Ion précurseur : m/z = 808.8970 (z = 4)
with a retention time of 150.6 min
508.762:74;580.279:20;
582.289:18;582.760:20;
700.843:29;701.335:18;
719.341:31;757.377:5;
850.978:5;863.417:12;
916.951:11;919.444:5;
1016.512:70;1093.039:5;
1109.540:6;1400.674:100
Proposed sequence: AHKDGAPWWDVDVNKIPDATPTVHTGNYK
Confidence in the match: probable, 90%
Mods: none
Intensity explained: 95%
Bond coverage: 8 of 28
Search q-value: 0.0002
Protein match: Endolytic peptidoglycan transglycosylase RlpA (rlpA, Q88DM1)
Position in protein: 50-78
Stretches of unproven order: A1-A6, P7-W8, W9-D10, V11-K15, P17-T20, P21-V23, T25-K29
Peak identities: y13 = 1400.674; y9++ = 508.762; y9 = 1016.512; y6 = 719.341; y13++ = 700.843; b6 = 580.279; b10++ = 582.760; y6-H2O = 701.335; y5 = 582.289; b8 = 863.417; b16++ = 916.951; y14++ = 757.377

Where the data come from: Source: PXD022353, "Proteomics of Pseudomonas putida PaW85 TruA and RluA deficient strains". The biological source of the sample is Pseudomonas putida KT2440. Experimental condition: strain: PaW85 (KT2440 isogenic); material: whole cells; genotype: wild type; medium: M9 glucose + casamino acids; time: mid-log phase. Digestion was done with trypsin. Note that the instrument was LTQ Orbitrap XL.